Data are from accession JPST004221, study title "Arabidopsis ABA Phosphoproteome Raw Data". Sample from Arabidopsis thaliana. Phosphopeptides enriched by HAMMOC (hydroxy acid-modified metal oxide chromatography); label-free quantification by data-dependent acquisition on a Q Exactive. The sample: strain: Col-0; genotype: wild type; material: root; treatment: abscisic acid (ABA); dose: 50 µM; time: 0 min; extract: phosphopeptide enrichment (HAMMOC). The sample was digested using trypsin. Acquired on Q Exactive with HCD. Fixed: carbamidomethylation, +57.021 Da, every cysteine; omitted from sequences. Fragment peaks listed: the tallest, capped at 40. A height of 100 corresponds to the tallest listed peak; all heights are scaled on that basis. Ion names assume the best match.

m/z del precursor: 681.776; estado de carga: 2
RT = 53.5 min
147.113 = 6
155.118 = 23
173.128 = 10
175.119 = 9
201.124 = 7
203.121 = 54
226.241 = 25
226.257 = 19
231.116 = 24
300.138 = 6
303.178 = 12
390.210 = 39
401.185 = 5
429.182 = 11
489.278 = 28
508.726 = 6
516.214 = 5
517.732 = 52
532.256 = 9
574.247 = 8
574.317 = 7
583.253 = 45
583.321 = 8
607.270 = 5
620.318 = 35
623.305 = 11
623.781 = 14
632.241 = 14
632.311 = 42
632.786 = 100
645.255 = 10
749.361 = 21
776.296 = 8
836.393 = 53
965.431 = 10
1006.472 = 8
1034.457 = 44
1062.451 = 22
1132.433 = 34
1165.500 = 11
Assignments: 175.119 y(1) +R; 303.178 y(3) +GA; 390.210 y(4) +S; 489.278 y(5) +V; 620.318 y(6) +M; 749.361 y(7) +E; 836.393 y(8) +S; 965.431 y(9) +E; 1132.433 y(10) +S[Phospho]; 632.241 y(11)^2 +M; 231.116 b(2) +VM; 1034.457 y(10)-H3PO4; 517.732 y(10)-H3PO4^2; 1165.500 y(11)-H3PO4; 583.253 y(11)-H3PO4^2; 300.138 b(3)-H3PO4; 429.182 b(4)-H3PO4; 516.214 b(5)-H3PO4; 645.255 b(6)-H3PO4; 776.296 b(7)-H3PO4; 203.121 a(2); 632.786 prec-H3PO4^2
What it could be:
1) VMS[Phospho]ESEMVSGAR - near certain
Mods: phosphorylation on S3; Molecular formula: C50H88N15O23PS2; Intensity explained: 73%; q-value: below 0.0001; Measured neutral mass: 1361.537 Da; Residues the ladder does not order: G10-A11